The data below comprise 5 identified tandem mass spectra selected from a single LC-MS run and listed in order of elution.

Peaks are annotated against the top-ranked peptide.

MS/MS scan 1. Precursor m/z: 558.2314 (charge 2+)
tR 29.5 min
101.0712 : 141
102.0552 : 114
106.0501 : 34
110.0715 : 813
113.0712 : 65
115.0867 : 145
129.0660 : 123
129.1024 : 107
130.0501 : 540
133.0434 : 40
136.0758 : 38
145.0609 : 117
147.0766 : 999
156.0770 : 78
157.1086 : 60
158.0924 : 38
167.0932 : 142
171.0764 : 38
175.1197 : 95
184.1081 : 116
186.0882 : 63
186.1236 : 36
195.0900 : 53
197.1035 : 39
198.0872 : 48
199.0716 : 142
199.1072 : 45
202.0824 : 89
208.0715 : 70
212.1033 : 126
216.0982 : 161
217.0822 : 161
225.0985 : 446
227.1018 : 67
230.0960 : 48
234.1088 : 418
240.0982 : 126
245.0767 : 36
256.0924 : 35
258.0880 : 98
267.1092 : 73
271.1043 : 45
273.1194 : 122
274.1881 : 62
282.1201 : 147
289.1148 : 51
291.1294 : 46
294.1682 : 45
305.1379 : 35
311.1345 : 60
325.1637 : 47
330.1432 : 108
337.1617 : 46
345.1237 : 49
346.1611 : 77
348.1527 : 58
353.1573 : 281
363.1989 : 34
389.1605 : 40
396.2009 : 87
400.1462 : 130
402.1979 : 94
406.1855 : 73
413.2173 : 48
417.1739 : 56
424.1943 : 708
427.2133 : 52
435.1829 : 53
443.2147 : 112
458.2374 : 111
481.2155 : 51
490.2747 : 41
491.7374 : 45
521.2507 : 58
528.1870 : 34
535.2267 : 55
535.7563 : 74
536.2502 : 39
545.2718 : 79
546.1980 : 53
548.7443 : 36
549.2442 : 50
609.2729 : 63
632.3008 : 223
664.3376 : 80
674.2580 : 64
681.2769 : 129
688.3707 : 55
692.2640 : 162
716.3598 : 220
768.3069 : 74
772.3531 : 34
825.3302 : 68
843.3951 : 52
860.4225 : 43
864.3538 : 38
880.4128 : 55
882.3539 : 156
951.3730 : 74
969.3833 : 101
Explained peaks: 147.0766 -> y1 | 234.1088 -> y2 | 291.1294 -> y3 | 348.1527 -> y4 | 435.1829 -> y5 | 692.2640 -> y7 | 225.0985 -> b2 | 282.1201 -> b3 | 353.1573 -> b4 | 424.1943 -> b5 | 521.2507 -> b6 | 681.2769 -> b7 | 768.3069 -> b8 | 825.3302 -> b9 | 882.3539 -> b10 | 969.3833 -> b11 | 129.0660 -> y1-H2O | 130.0501 -> y1-NH3 | 216.0982 -> y2-H2O | 217.0822 -> y2-NH3 | 273.1194 -> y3-H2O | 330.1432 -> y4-H2O | 417.1739 -> y5-H2O | 674.2580 -> y7-H2O | 406.1855 -> b5-H2O | 951.3730 -> b11-H2O | 197.1035 -> a2 | 325.1637 -> a4 | 396.2009 -> a5 | 145.0609 -> int. SG | 167.0932 -> int. HG-CO | 195.0900 -> int. HG | 202.0824 -> int. SGG | 289.1148 -> int. SGGS | 337.1617 -> int. HGAA | 345.1237 -> int. PC(+57.02)S | 546.1980 -> int. PC(+57.02)SGGS | 101.0712 -> Imm-Q | 110.0715 -> Imm-H | 133.0434 -> Imm-C(cam)
Putative IDs: {"SHGAAPC(+57.02)SGGSQ": 0.99}
Share of listed intensity explained: 63%

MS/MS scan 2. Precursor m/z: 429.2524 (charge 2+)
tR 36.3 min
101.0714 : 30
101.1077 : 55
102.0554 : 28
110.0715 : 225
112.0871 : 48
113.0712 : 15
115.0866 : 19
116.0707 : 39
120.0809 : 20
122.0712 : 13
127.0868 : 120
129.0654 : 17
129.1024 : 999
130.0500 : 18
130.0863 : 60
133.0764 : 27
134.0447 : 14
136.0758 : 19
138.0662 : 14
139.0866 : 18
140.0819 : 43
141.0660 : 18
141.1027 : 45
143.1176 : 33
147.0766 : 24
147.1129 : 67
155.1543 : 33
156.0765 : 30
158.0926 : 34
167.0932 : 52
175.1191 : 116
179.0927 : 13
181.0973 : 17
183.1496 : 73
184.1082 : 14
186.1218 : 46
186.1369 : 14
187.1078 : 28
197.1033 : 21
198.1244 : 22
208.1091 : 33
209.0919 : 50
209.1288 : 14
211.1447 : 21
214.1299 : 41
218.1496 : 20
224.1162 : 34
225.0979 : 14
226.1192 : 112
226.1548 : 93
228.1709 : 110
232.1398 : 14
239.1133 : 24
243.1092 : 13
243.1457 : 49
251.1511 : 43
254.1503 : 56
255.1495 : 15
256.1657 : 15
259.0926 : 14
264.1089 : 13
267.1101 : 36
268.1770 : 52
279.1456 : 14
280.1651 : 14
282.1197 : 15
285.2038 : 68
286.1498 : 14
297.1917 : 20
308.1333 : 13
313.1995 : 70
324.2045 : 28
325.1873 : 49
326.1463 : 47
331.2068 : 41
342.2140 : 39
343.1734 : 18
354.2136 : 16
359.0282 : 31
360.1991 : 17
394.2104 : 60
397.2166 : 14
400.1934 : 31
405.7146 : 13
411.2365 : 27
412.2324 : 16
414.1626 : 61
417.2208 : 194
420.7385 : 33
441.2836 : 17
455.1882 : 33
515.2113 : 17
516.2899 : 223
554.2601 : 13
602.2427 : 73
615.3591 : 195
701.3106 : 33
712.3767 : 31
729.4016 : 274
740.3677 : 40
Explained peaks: 175.1191 -> y1 | 360.1991 -> y3 | 417.2208 -> y4 | 516.2899 -> y5 | 615.3591 -> y6 | 729.4016 -> y7 | 243.1457 -> b2 | 342.2140 -> b3 | 441.2836 -> b4 | 158.0926 -> y1-NH3 | 286.1498 -> y2-NH3 | 343.1734 -> y3-NH3 | 400.1934 -> y4-NH3 | 712.3767 -> y7-NH3 | 226.1192 -> b2-NH3 | 324.2045 -> b3-H2O | 325.1873 -> b3-NH3 | 101.1077 -> a1 | 420.7385 -> p-NH3^2 | 243.1092 -> int. GGQ | 256.1657 -> int. VVG | 101.0714 -> Imm-Q | 112.0871 -> Imm-R-NH3
Putative IDs: {"KNVVGGQR": 0.99}
Share of listed intensity explained: 31%
From protein: 14-3-3 protein sigma (SFN, P31947)

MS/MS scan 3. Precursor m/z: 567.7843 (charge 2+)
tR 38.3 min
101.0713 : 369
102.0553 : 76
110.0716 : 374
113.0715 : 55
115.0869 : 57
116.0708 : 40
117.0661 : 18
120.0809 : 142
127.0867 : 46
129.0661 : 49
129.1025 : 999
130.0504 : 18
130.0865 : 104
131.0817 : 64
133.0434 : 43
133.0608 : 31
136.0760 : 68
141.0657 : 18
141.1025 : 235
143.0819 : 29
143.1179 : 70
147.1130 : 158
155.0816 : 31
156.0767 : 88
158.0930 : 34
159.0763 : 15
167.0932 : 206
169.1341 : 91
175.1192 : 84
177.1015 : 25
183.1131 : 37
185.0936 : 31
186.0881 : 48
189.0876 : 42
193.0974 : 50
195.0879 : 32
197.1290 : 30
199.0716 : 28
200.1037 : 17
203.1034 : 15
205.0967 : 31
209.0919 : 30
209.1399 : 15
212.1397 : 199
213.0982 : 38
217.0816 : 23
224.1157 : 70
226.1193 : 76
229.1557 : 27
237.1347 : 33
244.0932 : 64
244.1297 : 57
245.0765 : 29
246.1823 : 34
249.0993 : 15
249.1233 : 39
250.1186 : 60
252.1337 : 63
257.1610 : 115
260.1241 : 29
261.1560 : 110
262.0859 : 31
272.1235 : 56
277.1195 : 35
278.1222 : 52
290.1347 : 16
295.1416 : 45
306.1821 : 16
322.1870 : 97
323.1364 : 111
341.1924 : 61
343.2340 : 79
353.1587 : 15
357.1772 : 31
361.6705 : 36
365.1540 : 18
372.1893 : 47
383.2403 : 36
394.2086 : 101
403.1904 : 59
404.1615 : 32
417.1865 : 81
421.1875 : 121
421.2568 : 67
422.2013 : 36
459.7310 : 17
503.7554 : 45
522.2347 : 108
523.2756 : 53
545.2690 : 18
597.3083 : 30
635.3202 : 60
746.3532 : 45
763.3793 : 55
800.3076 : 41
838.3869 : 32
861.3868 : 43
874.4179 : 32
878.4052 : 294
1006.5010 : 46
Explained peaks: 147.1130 -> y1 | 261.1560 -> y2 | 421.1875 -> y3 | 522.2347 -> y4 | 635.3202 -> y5 | 763.3793 -> y6 | 878.4052 -> y7 | 1006.5010 -> y8 | 503.7554 -> y8^2 | 129.0661 -> b1 | 257.1610 -> b2 | 372.1893 -> b3 | 874.4179 -> b7 | 129.1025 -> y1-H2O | 130.0865 -> y1-NH3 | 244.1297 -> y2-NH3 | 404.1615 -> y3-NH3 | 746.3532 -> y6-NH3 | 861.3868 -> y7-NH3 | 101.0713 -> a1 | 357.1772 -> int. DQL | 133.0434 -> Imm-C(cam)
Putative IDs: {"(+57.02)-AKDQLTC(+57.02)NK": 0.90}
Share of listed intensity explained: 40%
From protein: Complement C3 (C3, P01024)

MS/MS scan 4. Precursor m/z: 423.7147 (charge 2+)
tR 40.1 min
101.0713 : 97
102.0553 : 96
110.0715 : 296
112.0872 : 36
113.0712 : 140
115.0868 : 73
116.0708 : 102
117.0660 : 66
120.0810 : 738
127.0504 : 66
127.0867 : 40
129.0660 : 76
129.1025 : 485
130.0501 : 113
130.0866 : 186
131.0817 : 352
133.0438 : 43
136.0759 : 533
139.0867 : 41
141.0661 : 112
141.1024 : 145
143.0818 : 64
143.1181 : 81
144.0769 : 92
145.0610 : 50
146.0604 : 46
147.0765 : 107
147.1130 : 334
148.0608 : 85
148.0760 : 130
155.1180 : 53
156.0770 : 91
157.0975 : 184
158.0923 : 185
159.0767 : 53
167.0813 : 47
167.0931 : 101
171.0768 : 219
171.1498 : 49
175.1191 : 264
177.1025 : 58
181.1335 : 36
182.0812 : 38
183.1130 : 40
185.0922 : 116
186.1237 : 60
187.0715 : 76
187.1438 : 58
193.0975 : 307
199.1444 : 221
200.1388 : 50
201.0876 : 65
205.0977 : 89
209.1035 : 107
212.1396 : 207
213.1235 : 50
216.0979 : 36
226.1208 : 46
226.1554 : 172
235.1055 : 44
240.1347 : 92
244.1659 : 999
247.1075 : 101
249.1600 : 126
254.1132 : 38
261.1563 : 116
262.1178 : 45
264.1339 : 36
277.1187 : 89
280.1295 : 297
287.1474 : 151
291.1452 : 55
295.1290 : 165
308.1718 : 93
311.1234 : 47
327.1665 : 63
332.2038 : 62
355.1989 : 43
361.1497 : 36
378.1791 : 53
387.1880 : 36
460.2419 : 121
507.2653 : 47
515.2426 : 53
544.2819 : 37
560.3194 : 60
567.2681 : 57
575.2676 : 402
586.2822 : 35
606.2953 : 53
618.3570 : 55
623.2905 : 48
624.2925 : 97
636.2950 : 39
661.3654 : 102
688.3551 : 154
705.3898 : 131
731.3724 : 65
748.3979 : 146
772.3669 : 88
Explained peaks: 147.1130 -> y1 | 244.1659 -> y2 | 460.2419 -> y4 | 575.2676 -> y5 | 688.3551 -> y6 | 159.0767 -> b1 | 387.1880 -> b3 | 129.1025 -> y1-H2O | 130.0866 -> y1-NH3 | 226.1554 -> y2-H2O | 355.1989 -> y3-H2O | 131.0817 -> a1 | 102.0553 -> Imm-E
Putative IDs: {"(+57.02)-TLDSEPK": 0.90}
Share of listed intensity explained: 28%
From protein: Glutamine synthetase (GLUL, P15104)

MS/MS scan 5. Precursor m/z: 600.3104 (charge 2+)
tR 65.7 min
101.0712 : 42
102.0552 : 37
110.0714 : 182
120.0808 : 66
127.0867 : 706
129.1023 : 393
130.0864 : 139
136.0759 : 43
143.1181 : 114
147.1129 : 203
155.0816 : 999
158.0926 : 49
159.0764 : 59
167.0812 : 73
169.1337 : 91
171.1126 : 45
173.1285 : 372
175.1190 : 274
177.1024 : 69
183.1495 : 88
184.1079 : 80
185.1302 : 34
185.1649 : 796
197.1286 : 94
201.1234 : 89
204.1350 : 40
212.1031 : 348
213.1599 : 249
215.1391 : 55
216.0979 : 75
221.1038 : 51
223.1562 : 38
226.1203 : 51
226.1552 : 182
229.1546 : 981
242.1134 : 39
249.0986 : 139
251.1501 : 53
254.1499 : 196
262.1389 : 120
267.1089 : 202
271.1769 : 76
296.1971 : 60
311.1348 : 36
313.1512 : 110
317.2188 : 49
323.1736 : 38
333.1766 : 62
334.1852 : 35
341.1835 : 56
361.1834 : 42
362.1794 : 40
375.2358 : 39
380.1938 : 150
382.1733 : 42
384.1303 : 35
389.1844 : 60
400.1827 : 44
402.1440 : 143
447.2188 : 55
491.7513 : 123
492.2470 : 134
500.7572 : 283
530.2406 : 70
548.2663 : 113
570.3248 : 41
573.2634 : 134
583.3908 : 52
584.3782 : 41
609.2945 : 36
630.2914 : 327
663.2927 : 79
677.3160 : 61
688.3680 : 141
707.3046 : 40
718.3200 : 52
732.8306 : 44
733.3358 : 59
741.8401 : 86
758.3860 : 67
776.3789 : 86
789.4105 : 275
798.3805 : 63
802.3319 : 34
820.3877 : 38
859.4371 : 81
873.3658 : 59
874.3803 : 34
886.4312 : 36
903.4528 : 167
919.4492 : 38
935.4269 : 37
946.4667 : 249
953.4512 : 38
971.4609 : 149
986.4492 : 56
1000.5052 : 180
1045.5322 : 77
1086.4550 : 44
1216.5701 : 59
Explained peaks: 229.1546 -> y2 | 389.1844 -> y3 | 630.2914 -> y6 | 758.3860 -> y7 | 859.4371 -> y8 | 946.4667 -> y9 | 1045.5322 -> y10 | 155.0816 -> b2 | 254.1499 -> b3 | 341.1835 -> b4 | 570.3248 -> b6 | 971.4609 -> b10 | 323.1736 -> b4-H2O | 953.4512 -> b10-H2O | 127.0867 -> a2 | 226.1552 -> a3 | 242.1134 -> int. PGS | 402.1440 -> int. PGSC(+57.02)
Putative IDs: {"GPVSTKPGSC(+57.02)PI": 0.99}
Share of listed intensity explained: 34%
From protein: Elafin (PI3, P19957)

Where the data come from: Derived from Homo sapiens. The study evaluates tape stripping of the stratum corneum as a non-invasive way to profile the skin proteome in actinic keratosis. Tape strips from lesional and normal skin of five patients were analysed by label-free LC-MS/MS, each in two technical replicate injections. Conditions of this sample: material: skin stratum corneum (tape strip); clinical group: actinic keratosis lesion. Digestion was done with trypsin. Fragment spectra were generated by HCD and measured on Q Exactive.